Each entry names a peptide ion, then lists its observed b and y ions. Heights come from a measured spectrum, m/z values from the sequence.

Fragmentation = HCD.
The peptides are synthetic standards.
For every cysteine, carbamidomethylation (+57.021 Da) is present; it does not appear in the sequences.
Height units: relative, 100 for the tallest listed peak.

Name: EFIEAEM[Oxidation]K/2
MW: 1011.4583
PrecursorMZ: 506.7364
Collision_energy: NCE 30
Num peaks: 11
147.1128 8 y1
277.1183 25 b2
294.1482 24 y2
368.6809 11 y6^2
390.2024 3 b3
423.1908 11 y3
442.2151 2 y7^2
494.2279 68 y4
623.2705 100 y5
736.3546 49 y6
883.4230 6 y7

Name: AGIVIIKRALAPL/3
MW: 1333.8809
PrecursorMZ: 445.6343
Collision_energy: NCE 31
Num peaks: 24
129.0659 10 b2
132.1019 3 y1
229.1547 100 y2
242.1499 34 b3
300.1918 10 y3
341.2183 21 b4
384.7581 2 y7^2
441.3002 9 y8^2
454.3024 6 b5
461.8135 2 b9^2
497.8422 27 y9^2
518.3555 7 b10^2
547.3764 49 y10^2
553.8740 13 b11^2
567.3865 4 b6
603.9185 13 y11^2
632.4292 44 y12^2
640.4141 8 y6
695.4814 6 b7
768.5090 19 y7
881.5931 23 y8
994.6772 14 y9
1035.7037 13 b10
1093.7456 3 y10

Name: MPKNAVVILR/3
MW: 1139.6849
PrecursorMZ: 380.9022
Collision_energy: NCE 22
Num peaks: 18
175.1190 6 y1
201.1472 4 y3^2
250.6814 8 y4^2
271.6414 4 b5^2
288.2030 18 y2
321.1756 15 b6^2
370.7098 3 b7^2
401.2871 52 y3
456.8031 5 y8^2
471.2384 1 b4
500.3555 100 y4
505.3295 64 y9^2
542.2755 20 b5
599.4239 4 y5
641.3439 25 b6
670.4610 2 y6
740.4124 6 b7
784.5040 11 y7

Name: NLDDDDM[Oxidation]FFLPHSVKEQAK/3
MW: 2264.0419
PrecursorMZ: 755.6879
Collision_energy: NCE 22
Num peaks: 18
147.1128 1 y1
228.1343 35 b2
343.1612 5 b3
458.1881 3 b4
463.7563 2 y8^2
512.2827 11 y9^2
568.8248 9 y10^2
573.2151 2 b5
642.3589 3 y11^2
715.8932 4 y12^2
789.4109 5 y13^2
846.9243 7 y14^2
904.4378 8 y15^2
961.9513 19 y16^2
1019.4648 100 y17^2
1023.5582 3 y9
1024.4569 1 b17^2
1129.4143 2 b9

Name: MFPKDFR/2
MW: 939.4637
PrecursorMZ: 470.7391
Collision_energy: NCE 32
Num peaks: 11
175.1190 15 y1
279.1162 7 b2
283.1583 3 y4^2
322.1874 66 y2
331.6847 68 y5^2
405.2189 9 y6^2
437.2143 17 y3
565.3093 21 y4
619.2908 2 b5
662.3621 100 y5
809.4304 9 y6

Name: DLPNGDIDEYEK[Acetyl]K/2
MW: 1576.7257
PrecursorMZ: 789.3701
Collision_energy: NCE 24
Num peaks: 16
147.1128 2 y1
229.1183 2 b2
317.2183 2 y2
446.2609 1 y3
497.2354 1 b5
609.3243 1 y4
612.2624 1 b6
675.3146 100 y11^2
731.8566 1 y12^2
738.3668 2 y5
853.3938 4 y6
966.4778 3 y7
1081.5048 2 y8
1138.5262 5 y9
1252.5692 3 y10
1349.6219 6 y11

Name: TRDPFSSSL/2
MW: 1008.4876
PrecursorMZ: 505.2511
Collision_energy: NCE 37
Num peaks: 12
132.1019 89 y1
219.1339 87 y2
235.6215 3 b4^2
258.1561 16 b2
306.1660 3 y3
352.6718 5 b6^2
373.1830 100 b3
470.2358 46 b4
617.3042 66 b5
704.3362 39 b6
791.3682 30 b7
878.4003 19 b8

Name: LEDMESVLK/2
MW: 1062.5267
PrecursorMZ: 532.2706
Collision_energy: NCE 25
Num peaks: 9
147.1128 5 y1
243.1339 47 b2
260.1969 4 y2
358.1609 10 b3
446.2973 5 y4
575.3399 8 y5
706.3804 12 y6
821.4073 100 y7
950.4500 31 y8